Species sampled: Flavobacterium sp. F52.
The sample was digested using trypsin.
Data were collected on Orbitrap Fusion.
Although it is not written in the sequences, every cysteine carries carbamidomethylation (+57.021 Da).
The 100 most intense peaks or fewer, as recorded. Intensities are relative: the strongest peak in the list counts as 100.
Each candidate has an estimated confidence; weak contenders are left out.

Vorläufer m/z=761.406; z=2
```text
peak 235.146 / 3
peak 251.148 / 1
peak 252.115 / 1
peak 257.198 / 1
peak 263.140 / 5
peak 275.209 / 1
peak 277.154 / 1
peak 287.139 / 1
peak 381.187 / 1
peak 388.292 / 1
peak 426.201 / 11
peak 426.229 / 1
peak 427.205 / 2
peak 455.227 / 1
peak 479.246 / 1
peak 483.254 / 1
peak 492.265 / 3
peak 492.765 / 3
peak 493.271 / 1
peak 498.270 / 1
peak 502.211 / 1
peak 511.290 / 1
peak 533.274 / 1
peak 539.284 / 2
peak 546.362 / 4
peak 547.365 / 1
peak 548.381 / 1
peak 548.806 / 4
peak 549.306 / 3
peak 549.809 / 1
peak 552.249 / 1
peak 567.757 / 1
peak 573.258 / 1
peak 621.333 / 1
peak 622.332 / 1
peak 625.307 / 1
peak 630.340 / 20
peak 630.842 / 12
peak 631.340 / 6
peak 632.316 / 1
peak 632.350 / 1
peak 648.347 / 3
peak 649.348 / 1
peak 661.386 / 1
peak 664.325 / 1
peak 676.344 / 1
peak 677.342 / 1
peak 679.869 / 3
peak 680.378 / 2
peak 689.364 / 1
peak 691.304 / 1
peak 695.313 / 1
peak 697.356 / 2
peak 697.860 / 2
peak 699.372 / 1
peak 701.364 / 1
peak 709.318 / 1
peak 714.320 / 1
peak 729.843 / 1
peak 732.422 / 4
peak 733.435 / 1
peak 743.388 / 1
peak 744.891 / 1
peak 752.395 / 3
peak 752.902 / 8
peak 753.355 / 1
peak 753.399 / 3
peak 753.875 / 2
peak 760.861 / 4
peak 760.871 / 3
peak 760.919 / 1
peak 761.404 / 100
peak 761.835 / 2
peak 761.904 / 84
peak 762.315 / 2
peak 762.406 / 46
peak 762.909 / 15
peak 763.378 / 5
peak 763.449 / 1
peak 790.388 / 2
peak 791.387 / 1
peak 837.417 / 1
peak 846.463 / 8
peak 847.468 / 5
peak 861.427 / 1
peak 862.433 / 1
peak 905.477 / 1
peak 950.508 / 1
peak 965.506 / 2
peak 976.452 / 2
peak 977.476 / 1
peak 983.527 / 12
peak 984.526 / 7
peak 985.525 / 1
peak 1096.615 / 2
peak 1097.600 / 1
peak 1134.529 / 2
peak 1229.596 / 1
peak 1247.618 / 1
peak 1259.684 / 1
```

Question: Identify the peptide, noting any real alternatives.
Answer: YVYIHNADGTIKK - 99%

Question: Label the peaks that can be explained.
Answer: 275.209 = y2+; 388.292 = y3+; 546.362 = y5+; 661.386 = y6+; 732.422 = y7+; 846.463 = y8+; 983.527 = y9+; 492.265 = y9++; 1096.615 = y10+; 548.806 = y10++; 1259.684 = y11+; 630.340 = y11++; 679.869 = y12++; 263.140 = b2+; 426.201 = b3+; 539.284 = b4+; 676.344 = b5+; 790.388 = b6+; 861.427 = b7+; 976.452 = b8+; 1134.529 = b10+; 567.757 = b10++; 1247.618 = b11+; 257.198 = y2-H2O+; 965.506 = y9-H2O+; 483.254 = y9-H2O++; 621.333 = y11-H2O++; 1229.596 = b11-H2O+; 235.146 = a2+; 511.290 = a4+; 648.347 = a5+; 752.395 = parent-H2O++; 752.902 = parent-NH3++; 761.404 = parent++; 251.148 = int IH; 277.154 = int YI; 427.205 = b3+ iso1; 492.765 = y9++ iso1; 493.271 = y9++ iso2; 547.365 = y5+ iso1; 549.306 = y10++ iso1; 549.809 = y10++ iso2; 630.842 = y11++ iso1; 631.340 = y11++ iso2; 649.348 = a5+ iso1; 753.399 = parent-NH3++ iso1; 761.904 = parent++ iso1; 762.406 = parent++ iso2; 762.909 = parent++ iso3; 791.387 = b6+ iso1; 847.468 = y8+ iso1; 862.433 = b7+ iso1; 984.526 = y9+ iso1; 985.525 = y9+ iso2

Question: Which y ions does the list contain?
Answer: y2, y3, y5, y6, y7, y8, y9, y10, y11 and y12.

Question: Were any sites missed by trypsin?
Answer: The number of missed sites is 1: after K12.

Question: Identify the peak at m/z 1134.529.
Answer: What appears at m/z 1134.529 is b10+, namely the first 10 residues (YVYIHNADGT), charge 1+.

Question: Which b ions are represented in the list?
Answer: b2, b3, b4, b5, b6, b7, b8, b10 and b11.